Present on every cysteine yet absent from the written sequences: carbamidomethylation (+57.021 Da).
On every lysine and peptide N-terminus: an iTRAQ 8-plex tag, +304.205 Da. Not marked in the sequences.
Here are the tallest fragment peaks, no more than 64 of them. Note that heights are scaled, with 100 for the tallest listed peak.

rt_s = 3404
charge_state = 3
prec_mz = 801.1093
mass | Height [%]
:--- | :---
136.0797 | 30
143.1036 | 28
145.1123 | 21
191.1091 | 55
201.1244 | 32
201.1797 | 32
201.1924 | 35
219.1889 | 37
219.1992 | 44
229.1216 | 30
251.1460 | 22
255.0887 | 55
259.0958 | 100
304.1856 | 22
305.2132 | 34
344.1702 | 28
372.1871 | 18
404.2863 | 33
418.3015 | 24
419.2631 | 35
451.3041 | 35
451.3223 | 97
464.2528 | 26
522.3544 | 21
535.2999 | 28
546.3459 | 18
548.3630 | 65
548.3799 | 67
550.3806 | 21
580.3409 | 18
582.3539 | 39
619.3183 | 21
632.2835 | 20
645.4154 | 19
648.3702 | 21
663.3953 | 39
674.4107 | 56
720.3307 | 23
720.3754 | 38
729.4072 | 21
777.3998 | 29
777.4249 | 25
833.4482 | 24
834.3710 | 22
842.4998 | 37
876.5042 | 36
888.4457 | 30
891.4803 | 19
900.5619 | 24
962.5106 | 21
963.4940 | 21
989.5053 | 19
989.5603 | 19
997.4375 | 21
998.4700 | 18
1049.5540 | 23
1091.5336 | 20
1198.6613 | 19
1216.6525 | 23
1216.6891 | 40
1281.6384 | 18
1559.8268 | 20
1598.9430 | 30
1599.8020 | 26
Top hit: LQQLIDSNPVM[Oxidation]LFMK
Certainty: near certain, 99%
Chemical formula: C94[13C]14H181N25[15N]2O29S2
Precursor mass error: -12.9 ppm
Explained intensity: 20%
Backbone bonds with an ion: 8 of 14
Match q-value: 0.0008
Precursor neutral mass: 2400.306 Da
Marked peaks: 305.2132 cleaved tag, 418.3015 b1, 451.3223 y1, 546.3459 b2, 582.3539 y2, 674.4107 b3, 842.4998 y4, 989.5603 y5, 1198.6613 b8-H2O, 1216.6891 b8, 1559.8268 b11

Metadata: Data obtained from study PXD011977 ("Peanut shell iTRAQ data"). The analysed material came from Arachis hypogaea. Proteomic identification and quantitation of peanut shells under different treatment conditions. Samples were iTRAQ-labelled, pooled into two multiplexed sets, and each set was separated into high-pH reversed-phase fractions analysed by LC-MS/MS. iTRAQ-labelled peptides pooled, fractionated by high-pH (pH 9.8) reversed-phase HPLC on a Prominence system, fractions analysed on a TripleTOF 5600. The sample: run type: fraction series; material: shell; extract: high-pH reversed-phase peptide fraction; itraq channels: mixed treatment conditions. Protein cleavage by trypsin. Spectra were acquired on TripleTOF 5600.